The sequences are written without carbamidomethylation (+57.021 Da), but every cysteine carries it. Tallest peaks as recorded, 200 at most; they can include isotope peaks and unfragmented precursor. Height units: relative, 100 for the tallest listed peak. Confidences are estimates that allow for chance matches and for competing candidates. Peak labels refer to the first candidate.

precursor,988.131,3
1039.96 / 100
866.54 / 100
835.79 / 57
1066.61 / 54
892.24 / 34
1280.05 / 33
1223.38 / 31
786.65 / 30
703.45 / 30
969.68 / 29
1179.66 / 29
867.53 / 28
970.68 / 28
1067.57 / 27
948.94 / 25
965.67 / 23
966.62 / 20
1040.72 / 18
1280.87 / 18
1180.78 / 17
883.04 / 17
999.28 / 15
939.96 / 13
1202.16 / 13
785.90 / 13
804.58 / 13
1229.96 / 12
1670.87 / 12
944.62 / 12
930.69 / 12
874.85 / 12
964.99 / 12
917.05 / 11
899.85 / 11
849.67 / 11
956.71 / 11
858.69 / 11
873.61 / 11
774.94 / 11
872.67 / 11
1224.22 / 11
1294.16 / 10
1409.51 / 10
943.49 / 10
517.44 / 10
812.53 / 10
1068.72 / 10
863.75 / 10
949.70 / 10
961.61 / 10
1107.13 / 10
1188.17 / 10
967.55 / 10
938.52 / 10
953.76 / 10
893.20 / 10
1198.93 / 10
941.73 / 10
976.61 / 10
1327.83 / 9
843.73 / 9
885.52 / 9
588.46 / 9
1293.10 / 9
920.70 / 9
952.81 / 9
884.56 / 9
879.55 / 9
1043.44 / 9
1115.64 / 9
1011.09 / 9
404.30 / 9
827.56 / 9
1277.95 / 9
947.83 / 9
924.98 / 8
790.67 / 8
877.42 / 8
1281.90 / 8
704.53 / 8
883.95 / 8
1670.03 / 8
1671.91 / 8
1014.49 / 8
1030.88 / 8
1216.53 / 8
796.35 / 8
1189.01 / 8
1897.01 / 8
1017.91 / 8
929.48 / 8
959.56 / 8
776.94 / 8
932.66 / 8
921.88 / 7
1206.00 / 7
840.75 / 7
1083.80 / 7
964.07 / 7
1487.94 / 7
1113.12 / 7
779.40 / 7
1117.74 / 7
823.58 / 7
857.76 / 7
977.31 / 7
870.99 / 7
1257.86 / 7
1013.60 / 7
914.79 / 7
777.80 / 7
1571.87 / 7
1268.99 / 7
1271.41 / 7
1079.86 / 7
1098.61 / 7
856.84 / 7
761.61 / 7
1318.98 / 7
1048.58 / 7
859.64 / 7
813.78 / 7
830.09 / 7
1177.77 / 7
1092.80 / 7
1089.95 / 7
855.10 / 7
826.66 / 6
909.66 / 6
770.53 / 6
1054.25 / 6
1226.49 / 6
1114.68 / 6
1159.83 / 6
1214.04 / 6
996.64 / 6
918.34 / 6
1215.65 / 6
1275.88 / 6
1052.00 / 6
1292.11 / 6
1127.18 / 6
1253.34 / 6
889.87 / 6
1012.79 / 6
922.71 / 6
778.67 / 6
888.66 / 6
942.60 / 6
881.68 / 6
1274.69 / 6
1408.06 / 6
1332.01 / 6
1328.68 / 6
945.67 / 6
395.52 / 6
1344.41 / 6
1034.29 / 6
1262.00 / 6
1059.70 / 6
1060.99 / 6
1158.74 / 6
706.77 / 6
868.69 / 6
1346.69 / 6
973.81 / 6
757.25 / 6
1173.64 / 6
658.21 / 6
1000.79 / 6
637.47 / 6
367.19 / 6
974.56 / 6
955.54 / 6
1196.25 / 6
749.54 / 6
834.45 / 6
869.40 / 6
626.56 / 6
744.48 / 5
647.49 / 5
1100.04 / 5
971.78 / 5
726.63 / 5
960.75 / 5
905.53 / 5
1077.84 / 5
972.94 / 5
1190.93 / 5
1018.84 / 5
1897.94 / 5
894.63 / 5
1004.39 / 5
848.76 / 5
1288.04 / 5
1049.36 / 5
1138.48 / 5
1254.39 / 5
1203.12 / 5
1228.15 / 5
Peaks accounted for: 1039.96 = y18++, 866.54 = y7, 835.79 = b15++, 1066.61 = y9, 892.24 = b16++, 1280.05 = b23++, 1223.38 = b22++, 786.65 = b14++, 703.45 = y6, 1179.66 = y10, 1067.57 = y9 M+1, 948.94 = b17++, 965.67 = y8, 1180.78 = y10 M+1, 939.96 = b17-H2O++, 1670.87 = b15, 858.69 = y15-H2O++, 517.44 = y4, 1188.17 = b21++, 885.52 = b8, 588.46 = y5, 1115.64 = b10, 404.30 = y3, 704.53 = y6 M+1, 1671.91 = b15 M+1, 1014.49 = b9, 796.35 = b7-H2O, 1897.01 = b17, 1048.58 = y9-H2O, 1897.94 = b17 M+1
Sequence: FN[Deamidated]FSDDSAETNVNEVLITVYDALQEK
Estimated confidence: 35%
Alternatives: FNFSDDSAETN[Deamidated]VNEVLITVYDALQEK, 30%; FNFSDDSAETNVN[Deamidated]EVLITVYDALQEK, 20%
Protein match: UPF0297 protein YrzL (yrzL, Q7WY61)
Protein's organism: Bacillus subtilis

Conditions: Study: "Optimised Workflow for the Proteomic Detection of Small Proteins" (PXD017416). Sample organism: Bacillus subtilis subsp. subtilis str. 168. Experimental condition: strain: 168 trp+; material: cells (intracellular proteins); extract: Lys-C digest; method: LTQ Orbitrap Elite, CID. Fragmentation by CID. MS2 resolution: low (0.5 m/z tolerance).